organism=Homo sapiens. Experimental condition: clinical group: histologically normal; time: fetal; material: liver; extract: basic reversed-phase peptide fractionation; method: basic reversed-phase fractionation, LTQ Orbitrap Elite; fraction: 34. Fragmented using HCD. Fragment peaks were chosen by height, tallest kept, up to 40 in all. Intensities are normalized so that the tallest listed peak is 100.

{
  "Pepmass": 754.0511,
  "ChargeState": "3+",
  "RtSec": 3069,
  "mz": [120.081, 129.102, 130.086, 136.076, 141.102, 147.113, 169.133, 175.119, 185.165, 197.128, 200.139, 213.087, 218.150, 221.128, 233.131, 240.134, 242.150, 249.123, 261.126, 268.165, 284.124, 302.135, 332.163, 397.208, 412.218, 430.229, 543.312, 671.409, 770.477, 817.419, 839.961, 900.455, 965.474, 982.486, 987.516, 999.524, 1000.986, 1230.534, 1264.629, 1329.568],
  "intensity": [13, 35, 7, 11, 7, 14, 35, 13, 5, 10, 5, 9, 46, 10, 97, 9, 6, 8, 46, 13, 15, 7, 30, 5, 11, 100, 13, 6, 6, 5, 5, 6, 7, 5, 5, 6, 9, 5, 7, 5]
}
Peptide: M(+15.99)LAETSTVFHQNDVKIPDAK
How sure: 0.90
Other candidates: -
Monoisotopic mass: 2259.1205 Da | Backbone bonds with an ion: 8 of 19 | Protein: Transmembrane protein 70, mitochondrial (TMEM70, Q9BUB7) | Taxon: Homo sapiens
Marked peaks: y1 147.113; y2 218.150; y4 430.229; y5 543.312; y6 671.409; y7 770.477; b2 261.126; b3 332.163; y1-H2O 129.102; y1-NH3 130.086; y2-H2O 200.139; y4-H2O 412.218; b2-CH4SO 197.128; b3-CH4SO 268.165; b4-CH4SO 397.208; a2 233.131; PD internal 213.087; PDA internal 284.124; AET internal 302.135; imm F 120.081